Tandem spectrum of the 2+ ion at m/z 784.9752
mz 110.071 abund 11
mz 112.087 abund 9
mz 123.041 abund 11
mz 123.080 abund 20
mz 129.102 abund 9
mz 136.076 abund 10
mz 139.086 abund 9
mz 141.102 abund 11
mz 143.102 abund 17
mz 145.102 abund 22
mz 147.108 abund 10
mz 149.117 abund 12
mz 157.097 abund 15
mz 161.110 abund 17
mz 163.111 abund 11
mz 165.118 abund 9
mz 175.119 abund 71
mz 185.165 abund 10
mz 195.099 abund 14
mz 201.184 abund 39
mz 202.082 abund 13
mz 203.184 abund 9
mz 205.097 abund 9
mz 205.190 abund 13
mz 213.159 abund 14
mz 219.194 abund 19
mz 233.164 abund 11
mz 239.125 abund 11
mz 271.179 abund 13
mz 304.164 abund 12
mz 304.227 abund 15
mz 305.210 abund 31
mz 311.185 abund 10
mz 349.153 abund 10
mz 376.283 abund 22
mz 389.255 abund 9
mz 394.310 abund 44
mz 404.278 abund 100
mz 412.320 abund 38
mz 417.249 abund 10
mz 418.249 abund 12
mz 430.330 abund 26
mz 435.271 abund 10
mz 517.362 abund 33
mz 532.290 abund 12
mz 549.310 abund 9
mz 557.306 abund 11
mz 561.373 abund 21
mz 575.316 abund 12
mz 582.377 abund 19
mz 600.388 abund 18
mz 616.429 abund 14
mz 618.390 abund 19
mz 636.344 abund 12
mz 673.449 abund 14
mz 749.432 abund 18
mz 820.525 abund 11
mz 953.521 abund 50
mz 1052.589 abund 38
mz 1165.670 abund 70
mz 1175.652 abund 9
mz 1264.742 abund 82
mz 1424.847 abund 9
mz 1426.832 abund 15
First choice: [iTRAQ8plex]-VLVGFLSNFLR, near certain, 99%
Mods: an iTRAQ 8-plex tag on the N-terminus | Calculated monoisotopic mass: 1567.9393 Da | Bonds covered: 9 of 10 | Observed mass: 1567.936 Da | Residues the ladder does not order: F9-L10
Identified fragments: 112.09 = Imm-R-NH3, 129.10 = internal-VG-CO, 157.10 = internal-VG, 175.12 = y1, 185.17 = internal-LV-CO, 202.08 = internal-SN, 205.10 = internal-GF, 213.16 = internal-LV, 271.18 = y2-NH3, 304.16 = internal-VGF, 305.21 = whole tag, 376.28 = a1, 404.28 = b1, 417.25 = internal-LVGF, 418.25 = y3-NH3, 435.27 = y3, 517.36 = b2, 532.29 = y4-NH3, 549.31 = y4, 616.43 = b3, 636.34 = y5, 673.45 = b4, 749.43 = y6, 820.53 = b5, 953.52 = y8, 1052.59 = y9, 1165.67 = y10, 1264.74 = b9-NH3

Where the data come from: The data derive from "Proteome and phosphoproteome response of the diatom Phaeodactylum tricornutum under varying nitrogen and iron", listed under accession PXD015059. Species of origin: Phaeodactylum tricornutum. The diatom Phaeodactylum tricornutum was grown under varying iron levels over a diel cycle, or under short-term nitrogen changes with different nitrogen sources. The proteome and phosphoproteome were profiled with iTRAQ labelling to find phosphorylation changes tied to nutrient status. Proteins were proteolysed with trypsin. Mass spectrometer used: LTQ Orbitrap Velos.